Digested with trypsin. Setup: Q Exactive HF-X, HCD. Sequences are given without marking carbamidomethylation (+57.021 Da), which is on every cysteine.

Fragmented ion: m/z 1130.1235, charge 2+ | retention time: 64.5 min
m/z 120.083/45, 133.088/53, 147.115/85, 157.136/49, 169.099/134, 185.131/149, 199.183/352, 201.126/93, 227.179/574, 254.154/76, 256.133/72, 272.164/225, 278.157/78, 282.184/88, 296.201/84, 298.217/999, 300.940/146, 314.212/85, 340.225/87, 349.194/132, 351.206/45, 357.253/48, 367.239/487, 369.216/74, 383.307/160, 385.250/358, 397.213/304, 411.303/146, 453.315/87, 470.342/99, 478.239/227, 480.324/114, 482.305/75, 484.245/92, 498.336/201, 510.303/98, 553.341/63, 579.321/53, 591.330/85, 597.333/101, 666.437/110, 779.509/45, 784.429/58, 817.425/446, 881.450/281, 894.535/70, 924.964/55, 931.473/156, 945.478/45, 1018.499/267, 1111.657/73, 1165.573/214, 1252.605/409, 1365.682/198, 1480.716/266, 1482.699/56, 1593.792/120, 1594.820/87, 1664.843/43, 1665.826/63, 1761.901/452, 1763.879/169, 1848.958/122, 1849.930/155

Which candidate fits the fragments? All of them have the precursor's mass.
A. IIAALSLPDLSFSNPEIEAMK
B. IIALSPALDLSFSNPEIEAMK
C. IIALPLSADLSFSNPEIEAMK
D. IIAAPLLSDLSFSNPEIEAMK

Selected: B, IIALSPALDLSFSNPEIEAMK. Counting the matched b and y ions gives 15 for A, 22 for B, 17 for C and 15 for D.

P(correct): 90%
Peak assignments: b3 298.217 | b2 227.179 | y16 1761.901 | y7 817.425 | y11 1252.605 | int IALS 385.250 | a2 199.183 | int PALD 397.213 | y16²⁺ 881.450 | y9 1018.499 | y13 1480.716 | y4 478.239 | int ALS 272.164 | y10 1165.573 | b5 498.336 | y12 1365.682 | a4 383.307 | y8 931.473 | int IA 185.131 | b4 411.303 | int PA 169.099 | y3 349.194 | y14 1593.792 | b5-H2O 480.324 | int PALDLS 597.333 | a5 470.342 | int PALDL 510.303 | int LS 201.126 | int PAL 282.184 | y5 591.330 | y1 147.115 | y2 278.157 | int ALS-H2O 254.154 | int ALSP 369.216 | int SPA 256.133 | b9 894.535 | y17²⁺ 924.964 | int IA-CO 157.136 | b8 779.509 | imm. F 120.083 | y15 1664.843